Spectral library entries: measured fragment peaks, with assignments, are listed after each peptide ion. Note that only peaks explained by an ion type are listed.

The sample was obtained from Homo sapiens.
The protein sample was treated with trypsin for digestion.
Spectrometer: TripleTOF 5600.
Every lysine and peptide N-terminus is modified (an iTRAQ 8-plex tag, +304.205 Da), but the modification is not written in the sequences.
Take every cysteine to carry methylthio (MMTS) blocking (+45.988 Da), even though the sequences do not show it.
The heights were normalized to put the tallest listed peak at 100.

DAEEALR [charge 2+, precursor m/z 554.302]
175.119/14 (y1)|271.172/3 (y2-NH3)|359.243/7 (y3)|420.238/12 (b1)|463.276/3 (a2)|488.277/5 (y4)|
491.280/2 (b2)|545.307/3 (parent-H2O 2+)|620.319/6 (b3)|688.358/13 (y6)|749.364/5 (b4)|820.389/5 (b5)|
1107.596/100 (parent)
Assignment confidence: very strong

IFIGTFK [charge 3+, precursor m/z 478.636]
131.082/3 (int(GT-CO))|159.076/2 (int(GT))|233.165/7 (int(FI-CO))|261.157/3 (int(FI))|305.211/19 (tag ion)|390.300/12 (a1)|
418.294/100 (b1)|451.316/49 (y1)|537.369/17 (a2)|565.362/70 (b2)|598.385/19 (y2)|650.454/3 (a3)|
678.443/10 (b3)|699.429/3 (y3)|735.467/7 (b4)|738.445/17 (y4-H2O)|756.448/9 (y4)|818.501/5 (b5-H2O)|
836.526/2 (b5)
Assignment confidence: very strong